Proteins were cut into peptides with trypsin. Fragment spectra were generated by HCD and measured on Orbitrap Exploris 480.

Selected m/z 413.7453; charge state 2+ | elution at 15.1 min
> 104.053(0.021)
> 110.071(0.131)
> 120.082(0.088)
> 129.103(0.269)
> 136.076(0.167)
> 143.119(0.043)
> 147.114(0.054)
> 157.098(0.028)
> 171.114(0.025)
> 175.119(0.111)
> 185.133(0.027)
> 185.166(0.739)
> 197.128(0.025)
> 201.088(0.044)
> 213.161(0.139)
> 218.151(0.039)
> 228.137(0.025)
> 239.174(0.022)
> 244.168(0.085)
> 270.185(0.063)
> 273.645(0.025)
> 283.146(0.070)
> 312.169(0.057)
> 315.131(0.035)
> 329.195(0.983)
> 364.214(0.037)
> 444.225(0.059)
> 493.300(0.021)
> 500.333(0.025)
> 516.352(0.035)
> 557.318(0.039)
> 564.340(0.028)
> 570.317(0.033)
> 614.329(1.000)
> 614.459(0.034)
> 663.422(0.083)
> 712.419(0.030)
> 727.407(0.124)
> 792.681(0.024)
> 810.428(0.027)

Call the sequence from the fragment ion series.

At charge 2+, a precursor m/z of 413.7453 gives a neutral mass of 825.476 Da.

y ladder as read from the C-terminus, with water plus a proton (19.018) as the base:
y1 175.119: +156.101 = R
y3 329.195: +154.076 = a gap (could be G + P, in either order)
y4 444.225: +115.030 = D
y5 557.318: +113.093 = L/I
y6 614.329: +57.011 = G
y7 727.407: +113.078 = L/I
Step from the final y ion to the whole peptide (MH+): 99.08 = V

Stepping through the b ions from the N-terminus, beginning from a proton (1.007):
b2 213.161: +212.154 = a gap (could be L/I + V, in either order)
b3 270.185: +57.024 = G

Putting the steps together: VLGLD(154.076 Da)R. This is not a full sequence. L stands for leucine or isoleucine, which have the same mass.

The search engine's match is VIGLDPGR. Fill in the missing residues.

- PG: calculated 154.074, observed 154.076
Peptide mass: 825.471 Da (calculated).

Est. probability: 99%
Peak identities: {"y1": 175.119, "y3": 329.195, "y4": 444.225, "y5": 557.318, "y6": 614.329, "y7": 727.407, "y7++": 364.214, "b2": 213.161, "b3": 270.185, "y3-NH3": 312.169, "a2": 185.166, "internal-IG-CO": 143.119, "internal-IG": 171.114}